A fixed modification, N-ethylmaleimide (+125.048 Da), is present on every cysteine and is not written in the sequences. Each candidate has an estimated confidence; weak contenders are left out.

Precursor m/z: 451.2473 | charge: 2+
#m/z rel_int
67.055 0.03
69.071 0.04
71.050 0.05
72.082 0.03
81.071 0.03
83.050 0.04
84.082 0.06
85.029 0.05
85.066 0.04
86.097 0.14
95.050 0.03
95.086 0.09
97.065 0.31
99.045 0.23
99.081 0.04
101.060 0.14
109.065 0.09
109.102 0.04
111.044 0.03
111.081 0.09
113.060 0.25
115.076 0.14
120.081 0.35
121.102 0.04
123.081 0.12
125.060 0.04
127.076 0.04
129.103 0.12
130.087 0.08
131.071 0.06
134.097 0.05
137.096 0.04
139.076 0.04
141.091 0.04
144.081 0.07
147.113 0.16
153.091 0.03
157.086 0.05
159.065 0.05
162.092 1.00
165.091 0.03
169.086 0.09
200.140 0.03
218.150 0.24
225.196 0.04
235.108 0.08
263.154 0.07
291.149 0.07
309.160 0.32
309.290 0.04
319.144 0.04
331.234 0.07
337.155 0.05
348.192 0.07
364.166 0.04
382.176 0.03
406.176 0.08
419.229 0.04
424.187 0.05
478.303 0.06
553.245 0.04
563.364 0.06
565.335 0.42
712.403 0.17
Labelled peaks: y1 +K 147.11; y2 +A 218.15; y3 +I 331.23; y4 +F 478.30; y5 +S 565.34; y6 +F 712.40; b2 +[Acetyl]-FF 337.16; b3 +S 424.19; y1-H2O 129.10; y1-NH3 130.09; y2-H2O 200.14; y6-NH3++ 348.19; b2-H2O 319.14; b3-H2O 406.18; b4-H2O 553.25; a1 162.09; a2 309.16; internal FS 235.11; internal FSF-H2O 364.17; internal FSF 382.18; internal SFIA 419.23; immonium K-NH3 84.08; immonium L/I 86.10; immonium F 120.08
Call: [Acetyl]-FFSFIAK
Chance of being right: 0.85
Lower-ranked matches: anything else (confidence 0.15)
Elemental formula: C47H64N8O10; Explained intensity: 57%; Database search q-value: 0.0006; Species: Drosophila melanogaster

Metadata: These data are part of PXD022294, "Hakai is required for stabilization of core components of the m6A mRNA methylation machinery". The sample was taken from Drosophila melanogaster. The protease used was trypsin. The mass spectrometer used was Q Exactive Plus, with HCD as the fragmentation method.